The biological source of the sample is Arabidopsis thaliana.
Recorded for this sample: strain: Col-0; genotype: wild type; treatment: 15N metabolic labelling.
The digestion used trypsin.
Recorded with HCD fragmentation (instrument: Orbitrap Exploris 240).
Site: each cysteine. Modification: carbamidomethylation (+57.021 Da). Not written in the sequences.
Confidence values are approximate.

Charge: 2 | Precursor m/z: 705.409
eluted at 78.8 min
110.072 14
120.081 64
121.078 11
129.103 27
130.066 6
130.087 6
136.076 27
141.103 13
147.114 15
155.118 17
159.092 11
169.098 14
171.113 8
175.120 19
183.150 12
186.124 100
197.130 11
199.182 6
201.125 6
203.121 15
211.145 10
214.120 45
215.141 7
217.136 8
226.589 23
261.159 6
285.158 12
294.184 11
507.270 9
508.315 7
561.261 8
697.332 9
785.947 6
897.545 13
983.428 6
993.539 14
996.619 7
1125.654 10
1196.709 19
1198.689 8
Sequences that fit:
#1 NVAEVYLLTIFK, 99%
Chemical formula: C68H108N14O18 | Calculated monoisotopic mass: 1408.7966 Da | Residues whose order the peaks leave open: N1-V2, Y6-L8, T9-I10
Peak annotations:
110.072 14 [?]
120.081 64 [Imm-F]
121.078 11 [?]
129.103 27 [y1-H2O]
130.066 6 [?]
130.087 6 [y1-NH3]
136.076 27 [Imm-Y]
141.103 13 [?]
147.114 15 [y1]
155.118 17 [?]
159.092 11 [?]
169.098 14 [?]
171.113 8 [internal-VA]
175.120 19 [?]
183.150 12 [?]
186.124 100 [a2]
197.130 11 [internal-LT-H2O]
199.182 6 [?]
201.125 6 [?]
203.121 15 [?]
211.145 10 [?]
214.120 45 [b2]
215.141 7 [internal-LT]
217.136 8 [?]
226.589 23 [?]
261.159 6 [internal-IF]
285.158 12 [b3]
294.184 11 [y2]
507.270 9 [?]
508.315 7 [y4]
561.261 8 [?]
697.332 9 [?]
785.947 6 [?]
897.545 13 [y7]
983.428 6 [?]
993.539 14 [?]
996.619 7 [y8]
1125.654 10 [y9]
1196.709 19 [y10]
1198.689 8 [?]